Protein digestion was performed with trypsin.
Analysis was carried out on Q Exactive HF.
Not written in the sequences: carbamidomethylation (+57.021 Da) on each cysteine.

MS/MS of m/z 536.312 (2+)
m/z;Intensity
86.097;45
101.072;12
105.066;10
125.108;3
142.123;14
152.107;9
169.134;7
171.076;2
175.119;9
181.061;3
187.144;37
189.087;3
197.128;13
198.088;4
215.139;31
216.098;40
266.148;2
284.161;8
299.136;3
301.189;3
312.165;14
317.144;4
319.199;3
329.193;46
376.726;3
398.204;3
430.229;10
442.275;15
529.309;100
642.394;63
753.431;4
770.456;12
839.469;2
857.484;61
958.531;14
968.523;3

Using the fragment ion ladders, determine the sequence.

The precursor m/z of 536.312 at charge 2+ translates to a neutral mass of 1070.609 Da.

Reading the y ions from the C-terminus, with water plus a proton (19.018) as the start:
y1 175.119: +156.101 = R
y3 329.193: +154.074 = possibly G + P
y4 442.275: +113.082 = L/I
y5 529.309: +87.034 = S
y6 642.394: +113.085 = L/I
y7 770.456: +128.062 = Q
y8 857.484: +87.028 = S
y9 958.531: +101.047 = T
From the last y ion up to MH+: 113.09 = L/I

b ions read from the N-terminal end; the starting point is a proton (1.007):
b2 215.139: +214.132 = possibly L/I + T
b4 430.229: +215.090 = possibly N + T, or Q + S

Together the steps give LTSQLSL[154.074 Da]R, with each open stretch written as its mass. Leu and Ile weigh the same, so both are written L.

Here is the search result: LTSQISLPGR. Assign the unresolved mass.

154.074 = PG (calculated 154.074)
The peptide's calculated mass is 1070.608 Da.

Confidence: 0.99
Assignments:
y5: 529.309
y6: 642.394
y8: 857.484
y3: 329.193
imm. L/I: 86.097
internal SQ: 216.098
a2: 187.144
b2: 215.139
y4: 442.275
y3-NH3: 312.165
y9: 958.531
b2-H2O: 197.128
y7: 770.456
imm. Q: 101.072
b4: 430.229
y1: 175.119
b3-H2O: 284.161
internal SQ-H2O: 198.088
internal TSQ: 317.144
y7-NH3: 753.431
internal TSQ-H2O: 299.136
internal TS: 189.087
y7-H2O 2+: 376.726
internal TS-H2O: 171.076
y8-H2O: 839.469